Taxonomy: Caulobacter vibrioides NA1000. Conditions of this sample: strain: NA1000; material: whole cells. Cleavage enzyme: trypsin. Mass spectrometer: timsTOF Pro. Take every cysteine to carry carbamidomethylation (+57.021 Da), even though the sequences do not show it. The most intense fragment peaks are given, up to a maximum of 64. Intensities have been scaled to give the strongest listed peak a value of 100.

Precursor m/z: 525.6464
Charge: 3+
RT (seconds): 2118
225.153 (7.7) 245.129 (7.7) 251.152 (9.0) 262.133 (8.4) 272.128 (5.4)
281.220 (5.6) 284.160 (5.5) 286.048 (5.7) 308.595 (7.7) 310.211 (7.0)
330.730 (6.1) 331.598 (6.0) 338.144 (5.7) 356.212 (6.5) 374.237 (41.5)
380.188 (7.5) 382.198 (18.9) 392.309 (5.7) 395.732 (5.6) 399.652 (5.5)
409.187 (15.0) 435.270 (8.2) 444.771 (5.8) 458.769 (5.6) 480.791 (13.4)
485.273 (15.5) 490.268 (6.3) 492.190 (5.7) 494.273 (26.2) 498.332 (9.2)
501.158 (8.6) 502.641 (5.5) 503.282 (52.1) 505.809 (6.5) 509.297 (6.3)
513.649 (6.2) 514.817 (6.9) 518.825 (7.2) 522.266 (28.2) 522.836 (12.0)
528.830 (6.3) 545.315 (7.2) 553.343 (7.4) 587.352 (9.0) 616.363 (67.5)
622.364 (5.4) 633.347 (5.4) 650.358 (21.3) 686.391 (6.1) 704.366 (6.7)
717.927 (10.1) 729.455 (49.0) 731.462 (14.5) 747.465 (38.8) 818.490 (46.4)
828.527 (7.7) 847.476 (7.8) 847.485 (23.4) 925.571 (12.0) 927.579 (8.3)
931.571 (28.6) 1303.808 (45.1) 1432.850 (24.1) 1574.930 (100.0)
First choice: AAEHLKPVLLELGGK
Assignment confidence: confident, 99%
Elemental formula: C72H123N19O20 | Monoisotopic mass: 1573.9192 Da | Error: -1.1 ppm | Intensity explained: 56% | Protein: Aldehyde dehydrogenase (CCNA_02485, A0A0H3C9W8) | Observed mass: 1573.917 Da | Order not shown by the fragments: L12-G13, G14-K15
Assigned peaks:
| m/z | ion |
|---|---|
| 251.15 | int(HL) |
| 272.13 | b3+ |
| 310.21 | int(PVL) |
| 338.14 | int(AEH) |
| 374.24 | y4+ |
| 409.19 | b4+ |
| 485.27 | y5-H2O+ |
| 494.27 | a5+ |
| 503.28 | y5+ |
| 518.83 | y10-NH3++ |
| 522.27 | b5+ |
| 616.36 | y6+ |
| 622.36 | a6+ |
| 633.35 | b6-NH3+ |
| 650.36 | b6+ |
| 686.39 | b13++ |
| 729.46 | y7+ |
| 828.53 | y8+ |
| 925.57 | y9+ |
| 1303.81 | y12+ |
| 1432.85 | y13+ |
| 1574.93 | prec+ |